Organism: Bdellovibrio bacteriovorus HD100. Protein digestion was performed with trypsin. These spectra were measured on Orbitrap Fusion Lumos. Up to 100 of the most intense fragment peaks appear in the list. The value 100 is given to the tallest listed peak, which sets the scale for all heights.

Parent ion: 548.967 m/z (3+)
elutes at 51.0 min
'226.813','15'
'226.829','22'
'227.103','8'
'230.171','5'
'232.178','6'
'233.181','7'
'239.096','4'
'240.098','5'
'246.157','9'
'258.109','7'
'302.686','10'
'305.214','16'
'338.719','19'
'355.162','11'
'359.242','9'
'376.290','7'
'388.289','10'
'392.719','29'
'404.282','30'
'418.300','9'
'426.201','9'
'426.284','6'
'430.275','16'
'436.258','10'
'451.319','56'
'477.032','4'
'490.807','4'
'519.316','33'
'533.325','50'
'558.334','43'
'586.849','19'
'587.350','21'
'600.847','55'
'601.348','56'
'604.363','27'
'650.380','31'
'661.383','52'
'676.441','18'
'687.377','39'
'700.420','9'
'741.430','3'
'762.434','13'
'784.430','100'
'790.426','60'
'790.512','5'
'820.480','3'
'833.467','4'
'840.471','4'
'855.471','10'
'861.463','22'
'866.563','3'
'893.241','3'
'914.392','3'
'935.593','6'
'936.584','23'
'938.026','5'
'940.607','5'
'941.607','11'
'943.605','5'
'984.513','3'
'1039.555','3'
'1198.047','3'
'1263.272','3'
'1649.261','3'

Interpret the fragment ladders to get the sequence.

The precursor ion (m/z 548.967, charge 3+) has a neutral mass of 1643.879 Da.

The y ladder begins at 19.018 (water plus a proton) and is read from the C-terminus:
y2 246.157: +227.139 = a mass that would fit A + R, or L/I + N, or Q + V
y3 359.242: +113.085 = L/I
y4 430.275: +71.033 = A
y5 558.334: +128.059 = Q
y6 687.377: +129.043 = E
y7 784.430: +97.053 = P
y8 855.471: +71.041 = A
y9 984.513: +129.042 = E
Final y -> MH+: 660.37 = a gap (residues unknown)

Reading from the N-terminal end, the b series starts at a proton (1.007):
b1 404.282: +403.275 = V with the terminal +304.21
b2 533.325: +129.043 = E
b3 604.363: +71.038 = A
b4 661.383: +57.020 = G
b5 790.426: +129.043 = E
b6 861.463: +71.037 = A

Putting the steps together: [+304.2071]-VEAGEAPEQAL[227.139]. This is not a full sequence. Any L could be I.

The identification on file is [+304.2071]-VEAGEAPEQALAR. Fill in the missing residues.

AR accounts for the 227.139 gap (calc. 227.138).
The peptide's calculated mass is 1643.880 Da.

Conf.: near certain
Identified fragments:
  784.43 y7
  790.43 b5
  661.38 b4
  533.33 b2
  558.33 y5
  687.38 y6
  404.28 b1
  392.72 y7²⁺
  604.36 b3
  861.46 b6
  430.28 y4
  305.21 tag ion
  762.43 a5
  355.16 int PEQ
  855.47 y8
  246.16 y2
  359.24 y3
  426.20 int APEQ
  227.10 int PE
  258.11 int EQ
  376.29 a1
  240.10 int EQ-H2O
  833.47 a6
  984.51 y9